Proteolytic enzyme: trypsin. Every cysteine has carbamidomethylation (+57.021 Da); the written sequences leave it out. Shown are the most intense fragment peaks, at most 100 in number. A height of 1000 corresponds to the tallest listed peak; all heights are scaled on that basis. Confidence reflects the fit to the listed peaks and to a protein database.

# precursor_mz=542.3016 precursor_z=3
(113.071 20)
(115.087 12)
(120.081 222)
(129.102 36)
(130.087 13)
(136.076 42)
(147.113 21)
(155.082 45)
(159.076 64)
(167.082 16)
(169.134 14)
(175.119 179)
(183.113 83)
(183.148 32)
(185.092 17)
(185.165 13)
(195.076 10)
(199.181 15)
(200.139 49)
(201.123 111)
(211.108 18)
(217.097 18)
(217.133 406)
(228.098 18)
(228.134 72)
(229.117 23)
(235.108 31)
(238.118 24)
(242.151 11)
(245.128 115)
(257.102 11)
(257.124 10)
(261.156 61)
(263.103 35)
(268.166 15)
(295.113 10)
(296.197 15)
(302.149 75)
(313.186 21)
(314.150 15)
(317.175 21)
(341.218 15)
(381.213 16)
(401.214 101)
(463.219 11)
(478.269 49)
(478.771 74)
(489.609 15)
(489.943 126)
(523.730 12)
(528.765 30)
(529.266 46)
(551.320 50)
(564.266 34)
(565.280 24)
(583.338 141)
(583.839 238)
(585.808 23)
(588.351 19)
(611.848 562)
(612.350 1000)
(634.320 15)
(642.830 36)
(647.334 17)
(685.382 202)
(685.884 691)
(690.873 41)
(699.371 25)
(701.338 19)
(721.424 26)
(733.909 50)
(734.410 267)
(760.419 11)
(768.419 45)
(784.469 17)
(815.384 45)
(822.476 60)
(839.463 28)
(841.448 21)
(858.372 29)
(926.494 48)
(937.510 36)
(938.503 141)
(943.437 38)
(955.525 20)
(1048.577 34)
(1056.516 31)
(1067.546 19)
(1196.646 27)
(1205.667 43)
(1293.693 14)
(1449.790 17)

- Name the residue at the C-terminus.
  Arginine (R).

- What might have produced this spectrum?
  ASPFGPLPSTRLPER
Certainty: 90%

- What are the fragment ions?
  - 175.119: y1
- 401.214: y3
- 955.525: y8
- 478.269: y8++
- 583.338: y10++
- 611.848: y11++
- 685.382: y12++
- 733.909: y13++
- 489.609: y13+++
- 159.076: b2
- 841.448: y7-NH3
- 938.503: y8-NH3
- 1205.667: y11-NH3
- 1449.790: y13-NH3
- 768.419: y14-H2O++
- 238.118: b3-H2O
- 228.134: a3
- 268.166: int(GPL)
- 302.149: int(PFG)
- 120.081: imm F
Likely co-fragmented peptide: FDTGIGLYAK, charge 2, m/z 542.79; its peaks: y1 147.113, b2 263.103, y3 381.213, y5 551.320, y7 721.424, y8 822.476